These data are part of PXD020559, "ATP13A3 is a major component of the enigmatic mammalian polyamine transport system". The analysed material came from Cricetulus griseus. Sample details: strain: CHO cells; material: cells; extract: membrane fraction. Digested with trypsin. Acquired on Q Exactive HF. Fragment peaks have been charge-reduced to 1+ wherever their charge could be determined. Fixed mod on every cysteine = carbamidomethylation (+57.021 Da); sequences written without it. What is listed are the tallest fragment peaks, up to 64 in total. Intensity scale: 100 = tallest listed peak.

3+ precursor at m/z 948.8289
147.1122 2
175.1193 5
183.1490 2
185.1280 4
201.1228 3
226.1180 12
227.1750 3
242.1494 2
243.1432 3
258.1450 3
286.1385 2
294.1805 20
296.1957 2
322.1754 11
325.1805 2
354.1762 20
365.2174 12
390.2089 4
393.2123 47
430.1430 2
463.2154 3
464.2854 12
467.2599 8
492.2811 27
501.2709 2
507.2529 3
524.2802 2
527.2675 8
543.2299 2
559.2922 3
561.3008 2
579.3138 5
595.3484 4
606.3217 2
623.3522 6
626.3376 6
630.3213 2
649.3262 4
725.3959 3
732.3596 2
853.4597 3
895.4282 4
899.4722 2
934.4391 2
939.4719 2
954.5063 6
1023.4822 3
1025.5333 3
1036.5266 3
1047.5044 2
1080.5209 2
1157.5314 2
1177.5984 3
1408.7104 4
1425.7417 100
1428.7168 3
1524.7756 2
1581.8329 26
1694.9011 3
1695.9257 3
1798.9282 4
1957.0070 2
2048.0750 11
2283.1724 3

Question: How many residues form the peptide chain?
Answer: Length: 28 residues.

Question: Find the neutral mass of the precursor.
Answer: 2843.465 Da, found by subtracting 1.00728 from the m/z and multiplying the difference by 3.

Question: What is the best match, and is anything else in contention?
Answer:
  [Gln->pyro-Glu]-QPIAVSSMPQQIGVPSSSLTQVVHSAGR - secure

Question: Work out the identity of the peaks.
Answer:
175.1193 y1+
390.2089 y4+
527.2675 y5+
626.3376 y6+
725.3959 y7+
853.4597 y8+
954.5063 y9+
1425.7417 y14+
1581.8329 y16+
1694.9011 y17+
2048.0750 y20+
322.1754 b3+
393.2123 b4+
492.2811 b5+
579.3138 b6+
1408.7104 y14-NH3+
561.3008 b6-H2O+
649.3262 b7-NH3+
294.1805 a3+
365.2174 a4+
464.2854 a5+
185.1280 internal-IA
201.1228 internal-SL
226.1180 internal-PQ
242.1494 internal-QI
258.1450 internal-AVS
354.1762 internal-PQQ
467.2599 internal-PQQI
524.2802 internal-PQQIG
623.3522 internal-PQQIGV